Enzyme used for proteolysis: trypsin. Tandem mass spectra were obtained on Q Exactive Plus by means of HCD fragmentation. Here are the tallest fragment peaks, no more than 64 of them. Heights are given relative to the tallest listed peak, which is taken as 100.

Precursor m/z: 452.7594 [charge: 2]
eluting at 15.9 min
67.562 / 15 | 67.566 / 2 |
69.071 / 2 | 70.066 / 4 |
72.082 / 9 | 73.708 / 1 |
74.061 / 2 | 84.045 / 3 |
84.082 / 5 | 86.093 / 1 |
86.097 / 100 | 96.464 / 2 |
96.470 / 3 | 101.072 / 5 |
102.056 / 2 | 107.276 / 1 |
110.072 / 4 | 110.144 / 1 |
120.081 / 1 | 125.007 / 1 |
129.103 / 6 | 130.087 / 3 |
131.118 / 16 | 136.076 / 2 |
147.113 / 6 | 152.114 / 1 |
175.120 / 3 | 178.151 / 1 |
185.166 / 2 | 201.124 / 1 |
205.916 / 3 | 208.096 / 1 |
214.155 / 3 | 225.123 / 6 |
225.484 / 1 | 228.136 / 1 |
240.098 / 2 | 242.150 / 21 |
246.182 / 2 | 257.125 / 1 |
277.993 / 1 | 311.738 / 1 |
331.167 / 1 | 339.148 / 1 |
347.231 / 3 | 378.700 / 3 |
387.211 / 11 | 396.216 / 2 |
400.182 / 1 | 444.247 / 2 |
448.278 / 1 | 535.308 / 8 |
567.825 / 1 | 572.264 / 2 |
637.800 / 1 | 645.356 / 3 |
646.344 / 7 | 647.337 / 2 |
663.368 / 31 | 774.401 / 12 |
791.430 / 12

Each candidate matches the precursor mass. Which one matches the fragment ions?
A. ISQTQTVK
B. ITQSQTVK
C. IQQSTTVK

Answer C: IQQSTTVK. Matches among the b and y ions: 6 for A, 5 for B and 9 for C.

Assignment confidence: 99%
Fragment assignments:
147.113,y1
246.182,y2
347.231,y3
448.278,y4
535.308,y5
663.368,y6
791.430,y7
396.216,y7(2+)
242.150,b2
129.103,y1-H2O
130.087,y1-NH3
645.356,y6-H2O
646.344,y6-NH3
774.401,y7-NH3
387.211,y7-H2O(2+)
225.123,b2-NH3
214.155,a2
444.247,precursor-NH3(2+)
201.124,int(TV)
257.125,int(QQ)
72.082,immonium V
74.061,immonium T
84.045,immonium Q-NH3
84.082,immonium K-NH3
86.097,immonium L/I
101.072,immonium Q